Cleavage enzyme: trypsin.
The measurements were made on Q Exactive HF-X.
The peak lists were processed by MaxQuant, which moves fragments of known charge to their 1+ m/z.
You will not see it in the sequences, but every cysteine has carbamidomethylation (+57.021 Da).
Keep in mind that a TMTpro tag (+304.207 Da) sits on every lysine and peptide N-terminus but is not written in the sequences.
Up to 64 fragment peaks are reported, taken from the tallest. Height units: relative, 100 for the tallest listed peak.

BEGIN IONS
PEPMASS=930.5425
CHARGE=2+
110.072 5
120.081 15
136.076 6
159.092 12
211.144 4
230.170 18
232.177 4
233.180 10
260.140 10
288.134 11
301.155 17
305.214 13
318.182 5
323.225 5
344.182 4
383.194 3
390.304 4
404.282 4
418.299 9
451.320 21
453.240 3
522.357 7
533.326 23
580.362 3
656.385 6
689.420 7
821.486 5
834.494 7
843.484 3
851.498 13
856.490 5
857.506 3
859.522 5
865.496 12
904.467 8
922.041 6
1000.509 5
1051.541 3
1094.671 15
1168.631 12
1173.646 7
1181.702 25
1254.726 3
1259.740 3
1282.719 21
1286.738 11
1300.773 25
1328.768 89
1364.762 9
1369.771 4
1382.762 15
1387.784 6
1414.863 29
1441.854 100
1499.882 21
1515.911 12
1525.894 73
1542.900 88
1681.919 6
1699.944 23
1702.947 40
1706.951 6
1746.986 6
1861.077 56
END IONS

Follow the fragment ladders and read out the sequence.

Precursor m/z 930.5425, charge 2+, neutral mass 1859.070 Da.

b-ion ladder, read starting at the N-terminus, from a single proton (1.007):
b1 418.299: +417.292 = L/I with the terminal +304.21
b2 533.326: +115.027 = D
b4 1094.671: +561.345 = a gap consistent with E + K(+304.21)
b5 1181.702: +87.031 = S
b6 1328.768: +147.066 = F
b7 1441.854: +113.086 = L/I
b8 1542.900: +101.046 = T
From the last b ion up to MH+ less water: 299.17 = a gap consistent with L/I + W

What the steps support is LD<gap 561.345>SFLT<gap 299.17>; they leave the rest open. L is written for L/I.

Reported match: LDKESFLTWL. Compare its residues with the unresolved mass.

561.345 = K[TMTpro]E (calculated 561.345)
299.17 = WL (calculated 299.163)
Peptide mass: 1859.069 Da (calculated).

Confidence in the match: high
Explained peaks: {"1441.854": "b7", "1328.768": "b6", "1542.900": "b8", "1181.702": "b5", "1300.773": "a6", "533.326": "b2", "120.081": "imm(F)", "1094.671": "b4", "305.214": "cleaved tag", "159.092": "imm(W)", "288.134": "TW internal", "260.140": "TW-CO internal", "418.299": "b1", "318.182": "y2", "390.304": "a1"}